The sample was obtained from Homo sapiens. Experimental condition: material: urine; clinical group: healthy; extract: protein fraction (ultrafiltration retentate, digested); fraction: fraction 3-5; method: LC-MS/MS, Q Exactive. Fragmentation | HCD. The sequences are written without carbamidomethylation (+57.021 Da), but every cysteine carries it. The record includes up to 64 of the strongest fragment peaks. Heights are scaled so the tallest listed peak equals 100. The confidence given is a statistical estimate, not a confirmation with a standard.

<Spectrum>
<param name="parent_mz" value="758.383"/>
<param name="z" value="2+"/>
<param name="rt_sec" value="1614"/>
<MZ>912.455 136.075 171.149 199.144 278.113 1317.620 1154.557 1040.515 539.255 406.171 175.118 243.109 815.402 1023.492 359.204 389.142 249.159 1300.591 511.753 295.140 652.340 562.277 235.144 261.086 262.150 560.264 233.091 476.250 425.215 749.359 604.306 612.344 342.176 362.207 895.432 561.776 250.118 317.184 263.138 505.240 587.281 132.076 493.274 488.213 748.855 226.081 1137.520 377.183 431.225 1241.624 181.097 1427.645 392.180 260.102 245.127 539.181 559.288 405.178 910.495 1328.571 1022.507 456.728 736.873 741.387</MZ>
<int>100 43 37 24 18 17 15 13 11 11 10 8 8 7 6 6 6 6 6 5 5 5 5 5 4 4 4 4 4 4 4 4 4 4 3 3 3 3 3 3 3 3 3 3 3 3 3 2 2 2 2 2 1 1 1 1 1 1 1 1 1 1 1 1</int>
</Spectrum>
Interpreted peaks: 175.118 [y1+] | 262.150 [y2+] | 425.215 [y3+] | 539.255 [y4+] | 652.340 [y5+] | 815.402 [y6+] | 912.455 [y7+] | 456.728 [y7++] | 1040.515 [y8+] | 1154.557 [y9+] | 1317.620 [y10+] | 199.144 [b2+] | 362.207 [b3+] | 476.250 [b4+] | 604.306 [b5+] | 245.127 [y2-NH3+] | 895.432 [y7-NH3+] | 1022.507 [y8-H2O+] | 1023.492 [y8-NH3+] | 511.753 [y8-H2O++] | 1137.520 [y9-NH3+] | 1300.591 [y10-NH3+] | 587.281 [b5-NH3+] | 171.149 [a2+] | 235.144 [int(VY-CO)] | 243.109 [int(NQ)] | 250.118 [int(YN-CO)] | 263.138 [int(VY)] | 278.113 [int(YN)] | 377.183 [int(VYN)] | 406.171 [int(YNQ)] | 505.240 [int(VYNQ)] | 136.075 [immonium Y]
Best match: VVYNQPYINYSR
Confidence: secure
PTMs: none; Taxon: Homo sapiens; Stretches of unproven order: none